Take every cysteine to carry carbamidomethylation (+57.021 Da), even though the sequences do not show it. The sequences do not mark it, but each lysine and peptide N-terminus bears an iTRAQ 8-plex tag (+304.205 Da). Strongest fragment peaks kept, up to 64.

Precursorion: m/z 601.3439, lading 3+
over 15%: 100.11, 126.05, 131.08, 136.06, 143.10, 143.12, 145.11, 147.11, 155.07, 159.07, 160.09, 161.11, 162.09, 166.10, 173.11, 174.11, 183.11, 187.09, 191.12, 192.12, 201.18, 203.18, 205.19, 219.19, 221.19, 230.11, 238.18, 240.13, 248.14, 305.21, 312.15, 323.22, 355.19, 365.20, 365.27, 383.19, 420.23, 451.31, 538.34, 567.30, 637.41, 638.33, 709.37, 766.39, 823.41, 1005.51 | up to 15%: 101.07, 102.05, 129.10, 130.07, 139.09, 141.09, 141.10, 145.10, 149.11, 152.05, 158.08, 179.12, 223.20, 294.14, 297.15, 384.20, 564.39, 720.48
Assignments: {"451.31": "y1", "538.34": "y2", "637.41": "y3", "420.23": "b1", "567.30": "b2", "638.33": "b3", "709.37": "b4", "766.39": "b5", "823.41": "b6", "1005.51": "b8-18", "305.21": "tag ion"}
Sequence: DFAAGGISAAVSK, probability 0.99
Formula: C66[13C]14H132N20[15N]2O24
Calculated mass: 1801.0195 Da
Precursor mass error: -5.3 ppm
Share of listed intensity explained: 23%
From protein: ADP,ATP carrier protein (sesB, Q26365)
Species: Drosophila melanogaster
Precursor neutral mass: 1801.010 Da

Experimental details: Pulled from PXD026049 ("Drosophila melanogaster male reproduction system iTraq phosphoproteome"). Origin (species): Drosophila melanogaster. Sample conditions: material: male reproductive system (testis, accessory gland, ejaculatory duct, ejaculatory bulb); extract: TiO2 phosphopeptide enrichment; mixed conditions: Wolbachia wMel-infected and uninfected males, 3 replicates each. The protease here was trypsin. Instrument = Q Exactive HF; fragmentation = HCD.